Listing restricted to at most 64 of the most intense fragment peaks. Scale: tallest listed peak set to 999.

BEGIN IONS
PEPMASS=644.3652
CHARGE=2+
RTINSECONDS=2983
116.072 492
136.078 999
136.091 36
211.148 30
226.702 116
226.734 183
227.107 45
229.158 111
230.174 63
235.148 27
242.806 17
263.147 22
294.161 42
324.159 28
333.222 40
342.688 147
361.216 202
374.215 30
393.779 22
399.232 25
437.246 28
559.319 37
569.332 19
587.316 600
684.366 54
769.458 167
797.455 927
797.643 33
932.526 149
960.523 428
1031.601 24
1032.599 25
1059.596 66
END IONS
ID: (+229.16)-MPEPLYVLP
Assignment confidence: 90%
Other possibilities: nothing close
Modifications: a TMT 6/10/11-plex tag on the N-terminus
Monoisotopic mass: 1286.7147 Da
Matched intensity: 88%
Cleavages seen: 7 of 8
Order taken from the database: P2-E3
Peak assignments: 116.072 is y(1) +P; 229.158 is y(2) +L; 361.216 is b(1) +(+229.16)-M; 587.316 is b(3) +PE; 684.366 is b(4) +P; 797.455 is b(5) +L; 960.523 is b(6) +Y; 1059.596 is b(7) +V; 211.148 is y(2)-H2O; 333.222 is a(1); 559.319 is a(3); 769.458 is a(5); 932.526 is a(6); 1031.601 is a(7); 227.107 is internal PE; 235.148 is internal YV-CO; 263.147 is internal YV; 324.159 is internal PEP; 374.215 is internal PLY; 437.246 is internal PEPL; 136.078 is immonium Y; 230.174 is whole tag; 1032.599 is a(7) iso1

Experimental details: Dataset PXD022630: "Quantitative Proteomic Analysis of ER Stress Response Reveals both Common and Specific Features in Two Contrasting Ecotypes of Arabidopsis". Organism: Arabidopsis thaliana. Conditions of this sample: material: whole seedlings. Cleaved with trypsin. Spectra were acquired by HCD fragmentation; the instrument was Q Exactive.